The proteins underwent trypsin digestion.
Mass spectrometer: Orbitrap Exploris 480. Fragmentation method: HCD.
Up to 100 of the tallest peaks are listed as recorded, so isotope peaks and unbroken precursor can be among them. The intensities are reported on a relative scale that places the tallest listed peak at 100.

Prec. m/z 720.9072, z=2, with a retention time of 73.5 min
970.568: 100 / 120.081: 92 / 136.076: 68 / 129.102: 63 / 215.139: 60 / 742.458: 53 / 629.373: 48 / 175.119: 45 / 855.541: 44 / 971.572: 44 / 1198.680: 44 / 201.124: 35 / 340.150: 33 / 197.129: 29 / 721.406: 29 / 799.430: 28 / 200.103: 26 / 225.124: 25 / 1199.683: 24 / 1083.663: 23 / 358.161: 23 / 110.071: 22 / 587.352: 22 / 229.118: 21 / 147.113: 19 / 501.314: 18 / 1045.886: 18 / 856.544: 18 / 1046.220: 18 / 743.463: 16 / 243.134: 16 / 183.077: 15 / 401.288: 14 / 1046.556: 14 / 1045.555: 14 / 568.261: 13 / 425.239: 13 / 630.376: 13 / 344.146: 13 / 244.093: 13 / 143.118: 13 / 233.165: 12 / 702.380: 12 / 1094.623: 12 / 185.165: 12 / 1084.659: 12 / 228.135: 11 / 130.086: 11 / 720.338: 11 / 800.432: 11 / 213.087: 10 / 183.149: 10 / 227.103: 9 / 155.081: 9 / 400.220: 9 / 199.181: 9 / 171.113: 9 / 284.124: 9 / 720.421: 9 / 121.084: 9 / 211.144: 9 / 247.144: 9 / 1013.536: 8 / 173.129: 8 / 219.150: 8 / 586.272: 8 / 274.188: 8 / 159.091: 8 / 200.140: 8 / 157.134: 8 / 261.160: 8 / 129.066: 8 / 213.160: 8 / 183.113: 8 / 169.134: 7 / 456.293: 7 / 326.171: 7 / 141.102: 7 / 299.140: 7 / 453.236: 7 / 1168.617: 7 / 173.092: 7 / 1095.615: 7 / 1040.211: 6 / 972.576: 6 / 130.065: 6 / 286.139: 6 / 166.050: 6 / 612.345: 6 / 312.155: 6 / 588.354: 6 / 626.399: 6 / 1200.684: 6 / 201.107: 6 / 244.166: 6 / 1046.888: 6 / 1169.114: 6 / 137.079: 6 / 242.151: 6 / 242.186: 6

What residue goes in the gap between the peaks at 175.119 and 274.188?
Subtraction gives 99.069, which matches the residue mass of valine (V) (99.068).

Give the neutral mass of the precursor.
1439.800 Da = 2 × (m/z − 1.00728).

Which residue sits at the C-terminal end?
Arginine [R].

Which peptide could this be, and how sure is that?
  ELDIDLIQNIVR | 0.99

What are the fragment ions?
y1+ at 175.12, a2+ at 215.14, b2-H2O+ at 225.12, b2+ at 243.13, y2+ at 274.19, b3-H2O+ at 340.15, internal-DID at 344.15, b3+ at 358.16, b4-H2O+ at 453.24, y4+ at 501.31, b5-H2O+ at 568.26, b5+ at 586.27, y5-NH3+ at 612.35, y5+ at 629.37, y5+ isotope at 630.38, y6+ at 742.46, y6+ isotope at 743.46, y7+ at 855.54, y7+ isotope at 856.54, y8+ at 970.57, y8+ isotope at 971.57, y8+ 2nd isotope at 972.58, y10+ at 1198.68, y10+ isotope at 1199.68, y10+ 2nd isotope at 1200.68

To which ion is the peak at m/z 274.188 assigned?
The m/z 274.188 peak is y2+, meaning the last 2 residues (VR), charge 1+.

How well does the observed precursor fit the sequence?
A theoretical m/z of 720.9065 puts the error at +1.0 ppm.